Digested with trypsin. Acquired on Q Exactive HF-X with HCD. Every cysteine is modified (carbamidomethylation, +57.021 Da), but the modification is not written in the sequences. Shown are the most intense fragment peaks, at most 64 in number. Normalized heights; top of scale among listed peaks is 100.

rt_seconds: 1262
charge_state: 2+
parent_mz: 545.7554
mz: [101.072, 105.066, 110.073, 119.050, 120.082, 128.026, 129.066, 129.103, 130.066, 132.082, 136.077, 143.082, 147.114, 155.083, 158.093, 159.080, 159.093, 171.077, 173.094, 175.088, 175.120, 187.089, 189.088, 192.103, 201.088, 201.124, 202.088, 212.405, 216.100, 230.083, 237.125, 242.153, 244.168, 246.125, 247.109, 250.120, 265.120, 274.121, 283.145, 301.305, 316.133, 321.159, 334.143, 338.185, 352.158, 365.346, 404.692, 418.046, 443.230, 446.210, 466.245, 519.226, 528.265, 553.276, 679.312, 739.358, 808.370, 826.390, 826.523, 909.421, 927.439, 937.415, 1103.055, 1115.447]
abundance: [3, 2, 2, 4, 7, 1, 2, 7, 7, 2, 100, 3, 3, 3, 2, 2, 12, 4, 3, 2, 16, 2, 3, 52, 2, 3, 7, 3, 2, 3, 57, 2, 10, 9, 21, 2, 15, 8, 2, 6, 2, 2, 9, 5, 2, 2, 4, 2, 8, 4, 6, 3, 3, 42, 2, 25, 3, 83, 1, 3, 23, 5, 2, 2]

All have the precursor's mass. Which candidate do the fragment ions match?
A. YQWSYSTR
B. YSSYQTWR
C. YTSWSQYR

Candidate C: YTSWSQYR. Per candidate, the matched b and y ions number 2 for A, 2 for B and 8 for C.

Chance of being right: 0.99
Ions assigned:
- y1, 175.120
- y2, 338.185
- y3, 466.245
- y4, 553.276
- y5, 739.358
- y6, 826.390
- y7, 927.439
- b2, 265.120
- y1-NH3, 158.093
- y2-NH3, 321.159
- y6-H2O^2, 404.692
- y7-H2O, 909.421
- b2-H2O, 247.109
- b3-H2O, 334.143
- a2, 237.125
- internal TS-H2O, 171.077
- internal TS, 189.088
- internal SQ, 216.100
- internal SW-CO, 246.125
- internal SW, 274.121
- imm. Q, 101.072
- imm. Y, 136.077
- imm. W, 159.093